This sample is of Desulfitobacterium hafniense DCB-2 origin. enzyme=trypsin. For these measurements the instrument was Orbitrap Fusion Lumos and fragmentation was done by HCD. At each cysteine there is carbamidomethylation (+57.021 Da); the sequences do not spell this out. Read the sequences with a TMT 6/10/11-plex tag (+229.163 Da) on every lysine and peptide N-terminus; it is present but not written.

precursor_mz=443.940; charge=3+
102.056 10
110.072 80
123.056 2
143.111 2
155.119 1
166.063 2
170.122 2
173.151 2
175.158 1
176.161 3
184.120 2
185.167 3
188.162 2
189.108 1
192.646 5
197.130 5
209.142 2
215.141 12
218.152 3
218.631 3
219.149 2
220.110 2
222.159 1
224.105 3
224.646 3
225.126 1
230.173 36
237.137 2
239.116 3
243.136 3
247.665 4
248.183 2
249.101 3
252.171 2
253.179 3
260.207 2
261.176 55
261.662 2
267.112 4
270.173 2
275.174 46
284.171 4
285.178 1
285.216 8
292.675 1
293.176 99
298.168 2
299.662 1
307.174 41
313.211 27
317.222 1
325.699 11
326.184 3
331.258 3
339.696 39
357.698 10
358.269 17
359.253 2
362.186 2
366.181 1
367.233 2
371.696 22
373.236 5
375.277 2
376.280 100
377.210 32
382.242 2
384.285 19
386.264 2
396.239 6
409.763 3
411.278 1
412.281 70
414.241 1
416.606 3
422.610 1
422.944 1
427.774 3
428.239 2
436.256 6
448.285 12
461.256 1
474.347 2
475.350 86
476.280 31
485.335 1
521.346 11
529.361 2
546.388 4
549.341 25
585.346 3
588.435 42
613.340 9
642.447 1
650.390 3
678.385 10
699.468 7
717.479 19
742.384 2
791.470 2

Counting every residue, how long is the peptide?
A total of 7 residues.

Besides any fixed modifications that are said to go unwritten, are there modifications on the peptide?
Yes, the peptide carries oxidation on M1.

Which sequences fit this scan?
M(+15.99)VHELVK (0.99)

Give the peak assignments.
- y1, 376.280
- y2, 475.350
- y3, 588.435
- y4, 717.479
- y5^2, 427.774
- b1, 377.210
- b2, 476.280
- b3, 613.340
- b3^2, 307.174
- b4, 742.384
- b4^2, 371.696
- b5^2, 428.239
- y1-H2O, 358.269
- y1-NH3, 359.253
- y4-H2O, 699.468
- b2-CH4SO, 412.281
- b3-CH4SO, 549.341
- b3-H2O^2, 298.168
- b4-CH4SO, 678.385
- b5-CH4SO, 791.470
- a2, 448.285
- a3, 585.346
- prec-CH4SO^3, 422.610
- int VH-CO, 209.142
- int EL-CO, 215.141
- int EL-H2O, 225.126
- int VH, 237.137
- int HE-CO, 239.116
- int EL, 243.136
- int HE-H2O, 249.101
- int HE, 267.112
- int VHE, 366.181
- E immonium, 102.056
- H immonium, 110.072
- intact tag, 230.173
- prec-CH4SO^3+i, 422.944

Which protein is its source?
4Fe-4S ferredoxin iron-sulfur binding domain protein (Dhaf_1983, B8FRA8), residues 204 to 210.